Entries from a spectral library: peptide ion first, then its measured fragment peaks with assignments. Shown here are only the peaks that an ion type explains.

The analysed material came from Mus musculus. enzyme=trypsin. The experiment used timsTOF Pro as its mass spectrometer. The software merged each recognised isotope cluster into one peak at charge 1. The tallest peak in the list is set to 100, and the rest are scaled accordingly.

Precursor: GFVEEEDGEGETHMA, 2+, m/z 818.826
304.1643 <14>[b3] 358.1558 <29>[y3] 415.1958 <16>[b4-H2O] 433.2073 <11>[b4]
459.1974 <9>[y4] 562.2456 <15>[b5] 645.2638 <100>[y6] 716.7661 <15>[y13²⁺]
831.3292 <65>[y8] 928.3487 <10>[y9-H2O] 946.3576 <87>[y9] 1057.4025 <9>[y10-H2O]
1075.4064 <44>[y10] 1204.4302 <35>[y11] 1333.4971 <40>[y12]
Match confidence: 0.99